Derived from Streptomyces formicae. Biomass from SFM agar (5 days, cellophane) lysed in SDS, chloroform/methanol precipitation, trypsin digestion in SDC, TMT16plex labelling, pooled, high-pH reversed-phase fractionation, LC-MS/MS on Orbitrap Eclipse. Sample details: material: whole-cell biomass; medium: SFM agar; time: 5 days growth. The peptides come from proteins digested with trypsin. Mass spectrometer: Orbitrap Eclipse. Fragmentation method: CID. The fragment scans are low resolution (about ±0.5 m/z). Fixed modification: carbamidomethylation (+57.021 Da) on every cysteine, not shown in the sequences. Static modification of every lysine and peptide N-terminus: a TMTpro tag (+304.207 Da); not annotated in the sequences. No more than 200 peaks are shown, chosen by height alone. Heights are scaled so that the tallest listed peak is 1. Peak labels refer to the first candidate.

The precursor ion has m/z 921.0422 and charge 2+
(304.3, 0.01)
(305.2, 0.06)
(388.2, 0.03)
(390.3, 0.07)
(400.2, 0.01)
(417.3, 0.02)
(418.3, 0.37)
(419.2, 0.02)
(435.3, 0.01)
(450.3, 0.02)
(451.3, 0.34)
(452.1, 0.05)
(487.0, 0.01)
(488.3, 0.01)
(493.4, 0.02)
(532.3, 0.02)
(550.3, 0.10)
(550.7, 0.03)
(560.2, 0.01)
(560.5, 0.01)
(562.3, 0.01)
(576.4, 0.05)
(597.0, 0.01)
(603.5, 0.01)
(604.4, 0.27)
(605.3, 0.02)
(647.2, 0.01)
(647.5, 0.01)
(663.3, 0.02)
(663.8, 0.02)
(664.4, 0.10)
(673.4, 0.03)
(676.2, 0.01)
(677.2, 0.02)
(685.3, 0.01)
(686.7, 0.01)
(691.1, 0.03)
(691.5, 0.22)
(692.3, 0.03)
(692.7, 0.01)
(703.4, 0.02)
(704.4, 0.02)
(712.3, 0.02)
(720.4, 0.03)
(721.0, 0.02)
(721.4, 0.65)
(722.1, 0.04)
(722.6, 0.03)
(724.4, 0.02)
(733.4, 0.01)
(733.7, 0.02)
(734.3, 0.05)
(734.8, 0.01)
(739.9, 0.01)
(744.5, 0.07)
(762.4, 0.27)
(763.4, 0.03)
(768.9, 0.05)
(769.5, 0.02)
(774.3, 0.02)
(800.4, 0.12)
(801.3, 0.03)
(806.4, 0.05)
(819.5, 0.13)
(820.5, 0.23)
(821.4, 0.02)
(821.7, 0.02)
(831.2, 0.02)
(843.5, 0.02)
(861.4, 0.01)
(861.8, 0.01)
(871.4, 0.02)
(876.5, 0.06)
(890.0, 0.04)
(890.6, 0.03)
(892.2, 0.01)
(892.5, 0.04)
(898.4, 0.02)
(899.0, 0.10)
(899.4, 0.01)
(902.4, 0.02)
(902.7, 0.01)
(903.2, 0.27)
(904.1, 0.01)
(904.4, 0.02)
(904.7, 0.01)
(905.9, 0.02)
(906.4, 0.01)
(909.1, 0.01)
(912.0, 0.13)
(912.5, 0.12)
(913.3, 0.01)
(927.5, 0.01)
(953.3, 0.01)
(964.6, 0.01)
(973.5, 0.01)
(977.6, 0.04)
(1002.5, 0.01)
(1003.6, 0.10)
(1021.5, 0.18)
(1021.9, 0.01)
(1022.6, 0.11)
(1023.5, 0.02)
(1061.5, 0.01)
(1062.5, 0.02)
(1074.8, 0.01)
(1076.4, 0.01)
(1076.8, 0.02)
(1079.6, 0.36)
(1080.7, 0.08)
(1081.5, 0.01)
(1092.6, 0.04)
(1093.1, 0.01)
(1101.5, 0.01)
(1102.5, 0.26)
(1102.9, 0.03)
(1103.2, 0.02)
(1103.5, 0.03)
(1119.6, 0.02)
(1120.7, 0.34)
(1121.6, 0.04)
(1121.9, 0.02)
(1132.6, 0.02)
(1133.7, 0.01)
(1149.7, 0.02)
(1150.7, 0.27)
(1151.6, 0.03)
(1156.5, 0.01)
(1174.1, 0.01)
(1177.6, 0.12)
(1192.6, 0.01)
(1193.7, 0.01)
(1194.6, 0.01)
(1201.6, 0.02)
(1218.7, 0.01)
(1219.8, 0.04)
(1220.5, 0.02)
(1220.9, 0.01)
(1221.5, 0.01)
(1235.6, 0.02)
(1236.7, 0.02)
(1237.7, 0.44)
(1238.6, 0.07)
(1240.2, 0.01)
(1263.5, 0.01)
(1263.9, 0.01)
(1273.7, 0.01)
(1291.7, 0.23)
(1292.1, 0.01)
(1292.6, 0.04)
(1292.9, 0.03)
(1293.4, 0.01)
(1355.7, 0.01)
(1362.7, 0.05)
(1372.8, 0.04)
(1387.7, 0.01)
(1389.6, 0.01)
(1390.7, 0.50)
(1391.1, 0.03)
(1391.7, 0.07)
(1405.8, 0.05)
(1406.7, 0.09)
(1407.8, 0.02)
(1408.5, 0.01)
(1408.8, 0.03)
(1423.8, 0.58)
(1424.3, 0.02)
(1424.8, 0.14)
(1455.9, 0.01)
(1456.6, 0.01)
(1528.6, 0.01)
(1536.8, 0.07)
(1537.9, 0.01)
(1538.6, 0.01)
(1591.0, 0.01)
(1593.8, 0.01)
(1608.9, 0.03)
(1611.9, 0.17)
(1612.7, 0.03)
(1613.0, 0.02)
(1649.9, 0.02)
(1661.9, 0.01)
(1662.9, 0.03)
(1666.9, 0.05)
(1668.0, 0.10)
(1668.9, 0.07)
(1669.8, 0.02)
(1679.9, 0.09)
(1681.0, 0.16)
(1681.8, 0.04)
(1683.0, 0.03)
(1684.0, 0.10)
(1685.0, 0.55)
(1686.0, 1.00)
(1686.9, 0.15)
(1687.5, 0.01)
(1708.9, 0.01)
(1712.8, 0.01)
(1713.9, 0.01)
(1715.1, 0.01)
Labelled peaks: y1 +K at 451.3; y2 +V at 550.3; y3 +N at 664.4; y4 +G at 721.4; y5 +V at 820.5; y7 +TT at 1022.6; y8 +G at 1079.6; y9 +A at 1150.7; y10 +S at 1237.7; y11 +W at 1423.8; b1 +L at 418.3; b2 +W at 604.4; b3 +S at 691.5; b4 +A at 762.4; b5 +G at 819.5; b7 +TT at 1021.5; b8 +V at 1120.7; b9 +G at 1177.6; b10 +N at 1291.7; b11 +V at 1390.7; y4-NH3 at 704.4; y10-H2O at 1219.8; y11-H2O at 1405.8; y11-NH3 at 1406.7; b3-H2O at 673.4; b4-H2O at 744.5; b6-H2O at 902.4; b7-H2O at 1003.6; b8-H2O at 1102.5; b11-H2O at 1372.8; a1 at 390.3; a2 at 576.4; a6 at 892.5; a8 at 1092.6; a11 at 1362.7; parent-H2O^2 at 912.0; b1 isotope at 419.2; y1 isotope at 452.1; b2 isotope at 605.3; b4 isotope at 763.4; y5 isotope at 821.4; y7 isotope at 1023.5; y8 isotope at 1080.7; b8 isotope at 1121.6; y9 isotope at 1151.6; y10 isotope at 1238.6; y11-NH3 isotope at 1407.8
Proposed sequence: LWSAGTTVGNVK
Confidence: very high
Backbone bonds with an ion: 10 of 11
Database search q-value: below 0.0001
Neutral mass: 1840.070 Da
Order taken from the database: none